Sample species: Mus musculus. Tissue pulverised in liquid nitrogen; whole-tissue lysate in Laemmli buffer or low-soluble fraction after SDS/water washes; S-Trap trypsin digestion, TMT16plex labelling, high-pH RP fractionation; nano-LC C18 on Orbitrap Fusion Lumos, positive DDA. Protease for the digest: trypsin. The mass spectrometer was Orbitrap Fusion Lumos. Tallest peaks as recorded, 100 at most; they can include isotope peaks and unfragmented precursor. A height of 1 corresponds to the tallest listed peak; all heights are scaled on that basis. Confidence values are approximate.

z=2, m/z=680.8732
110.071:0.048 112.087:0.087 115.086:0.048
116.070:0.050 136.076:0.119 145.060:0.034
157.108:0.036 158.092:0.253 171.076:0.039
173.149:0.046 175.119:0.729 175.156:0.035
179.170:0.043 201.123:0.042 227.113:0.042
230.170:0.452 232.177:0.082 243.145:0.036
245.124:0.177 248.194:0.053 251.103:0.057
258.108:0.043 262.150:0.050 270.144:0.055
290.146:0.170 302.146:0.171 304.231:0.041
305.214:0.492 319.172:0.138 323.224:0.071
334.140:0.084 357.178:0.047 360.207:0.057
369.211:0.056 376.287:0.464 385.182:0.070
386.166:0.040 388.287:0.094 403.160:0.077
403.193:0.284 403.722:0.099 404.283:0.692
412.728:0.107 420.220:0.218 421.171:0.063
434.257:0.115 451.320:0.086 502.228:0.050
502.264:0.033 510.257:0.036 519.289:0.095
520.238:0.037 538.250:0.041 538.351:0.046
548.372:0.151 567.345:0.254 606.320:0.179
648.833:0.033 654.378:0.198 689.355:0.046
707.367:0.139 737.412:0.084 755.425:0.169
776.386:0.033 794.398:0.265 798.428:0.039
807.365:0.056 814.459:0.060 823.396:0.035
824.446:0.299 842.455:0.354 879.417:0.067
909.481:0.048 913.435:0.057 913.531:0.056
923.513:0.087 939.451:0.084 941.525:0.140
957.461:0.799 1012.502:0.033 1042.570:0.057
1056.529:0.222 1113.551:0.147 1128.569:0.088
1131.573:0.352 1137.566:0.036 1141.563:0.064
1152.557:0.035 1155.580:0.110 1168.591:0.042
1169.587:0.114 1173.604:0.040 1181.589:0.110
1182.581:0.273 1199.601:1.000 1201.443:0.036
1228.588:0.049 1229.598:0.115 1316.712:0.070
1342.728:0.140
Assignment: [TMTpro]-VYSTSVTGSR
Confidence: near certain
Mods: a TMTpro tag on the N-terminus; Formula: C52[13C]7H98N14[15N]2O20; Theoretical neutral mass: 1359.7319 Da; Explained intensity: 55%; Cleavages seen: 9 of 9; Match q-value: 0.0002; From protein: SH3 domain-binding glutamic acid-rich-like protein 3 (Sh3bgrl3, Q91VW3); Protein positions: 6-15; Taxon: Mus musculus; Observed mass: 1359.732 Da
Peak identities: 957.461 = y9, 175.119 = y1, 404.283 = b1, 305.214 = tag ion, 376.287 = a1, 842.455 = b5, 824.446 = b5-H2O, 403.193 = y4-NH3, 794.398 = y8, 567.345 = b2, 158.092 = y1-NH3, 420.220 = y4, 654.378 = b3, 606.320 = y6, 245.124 = y2-NH3, 302.146 = y3-NH3, 755.425 = b4, 941.525 = b6, 707.367 = y7, 319.172 = y3, 136.076 = immonium Y, 519.289 = y5, 112.087 = immonium R-NH3, 923.513 = b6-H2O, 737.412 = b4-H2O, 939.451 = y9-H2O, 814.459 = a5, 251.103 = internal YS, 1042.570 = b7, 913.531 = a6, 262.150 = y2, 689.355 = y7-H2O, 201.123 = internal VT, 157.108 = y1-H2O, 145.060 = internal GS, 502.264 = y5-NH3, 776.386 = y8-H2O